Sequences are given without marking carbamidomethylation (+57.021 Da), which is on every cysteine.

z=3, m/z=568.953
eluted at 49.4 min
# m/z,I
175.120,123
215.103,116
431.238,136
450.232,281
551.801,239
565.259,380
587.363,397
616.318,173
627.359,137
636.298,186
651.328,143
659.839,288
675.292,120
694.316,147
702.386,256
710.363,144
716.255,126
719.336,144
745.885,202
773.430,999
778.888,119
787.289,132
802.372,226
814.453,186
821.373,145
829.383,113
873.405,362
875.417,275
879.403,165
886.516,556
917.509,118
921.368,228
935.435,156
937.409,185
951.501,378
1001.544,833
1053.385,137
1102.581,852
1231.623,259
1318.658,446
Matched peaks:
175.120,y1+ +R
587.363,y5+
702.386,y6+ +D
773.430,y7+ +A
886.516,y8+ +I
1001.544,y9+ +D
1102.581,y10+ +T
551.801,y10++
1231.623,y11+ +E
616.318,y11++
1318.658,y12+ +S
659.839,y12++
710.363,y13++ +T
745.885,y14++ +A
215.103,b2+ +VD
651.328,y12-NH3++
Best candidate: VDATSETDIADKQGVR, probability 0.99
Formula: C69H117N21O29
Monoisotopic mass: 1703.8326 Da
Order not shown by the fragments: V1-D2, K12-V15

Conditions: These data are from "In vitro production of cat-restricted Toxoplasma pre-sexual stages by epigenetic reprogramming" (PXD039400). Organisms in this study: Homo sapiens and Toxoplasma gondii RH. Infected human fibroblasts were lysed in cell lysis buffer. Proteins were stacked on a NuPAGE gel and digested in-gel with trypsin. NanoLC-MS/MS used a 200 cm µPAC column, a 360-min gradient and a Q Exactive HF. The sample: strain: RH AP2XII-1 mAID / AP2XI-2 mAID; material: infected human foreskin fibroblast cells; genotype: AP2XII-1 and AP2XI-2 conditional double knockdown (auxin-inducible degron); treatment: indole-3-acetic acid (AP2 depletion); time: 48 h; medium: DMEM with 10% fetal bovine serum. Digestion: trypsin. MS/MS acquired on Q Exactive HF.